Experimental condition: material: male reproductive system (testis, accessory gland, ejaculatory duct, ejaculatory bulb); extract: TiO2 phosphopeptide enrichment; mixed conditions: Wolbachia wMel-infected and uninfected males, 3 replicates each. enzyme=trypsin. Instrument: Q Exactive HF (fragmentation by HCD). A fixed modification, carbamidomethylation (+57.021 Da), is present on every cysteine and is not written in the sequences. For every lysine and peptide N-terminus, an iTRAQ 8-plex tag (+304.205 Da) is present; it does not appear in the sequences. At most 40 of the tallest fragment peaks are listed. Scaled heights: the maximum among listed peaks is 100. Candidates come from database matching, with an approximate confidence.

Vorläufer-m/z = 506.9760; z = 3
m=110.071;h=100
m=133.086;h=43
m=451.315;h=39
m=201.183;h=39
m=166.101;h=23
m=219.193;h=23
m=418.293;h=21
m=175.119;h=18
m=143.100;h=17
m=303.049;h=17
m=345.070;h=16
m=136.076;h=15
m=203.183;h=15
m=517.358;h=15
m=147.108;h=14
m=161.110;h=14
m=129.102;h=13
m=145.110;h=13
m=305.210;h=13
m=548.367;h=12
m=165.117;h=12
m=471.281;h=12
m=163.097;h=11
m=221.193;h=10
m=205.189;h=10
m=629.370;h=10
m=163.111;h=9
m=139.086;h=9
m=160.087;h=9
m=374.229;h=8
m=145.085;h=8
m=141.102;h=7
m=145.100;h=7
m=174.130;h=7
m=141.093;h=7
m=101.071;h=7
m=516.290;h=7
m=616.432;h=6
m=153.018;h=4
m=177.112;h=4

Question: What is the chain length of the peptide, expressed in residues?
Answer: Number of residues: 10.

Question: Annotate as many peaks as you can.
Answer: 175.119: y1 | 145.085: y2++ | 516.290: y4 | 629.370: y5 | 418.293: b1 | 517.358: b2 | 616.432: b3 | 101.071: imm. Q | 110.071: imm. H | 305.210: whole tag

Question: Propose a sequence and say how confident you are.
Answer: LVVHHIQVNR
Certainty: near certain

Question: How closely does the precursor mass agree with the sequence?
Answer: The m/z calculates to 506.9772, so the error is -2.3 ppm.

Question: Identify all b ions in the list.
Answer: b1, b2 and b3.

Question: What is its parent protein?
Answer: Large ribosomal subunit protein uL22 (RpL17, Q9W3W8), residues 112 to 121.

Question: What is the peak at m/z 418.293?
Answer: The signal at m/z 418.293 corresponds to b1, namely the first residue (L), charge 1+.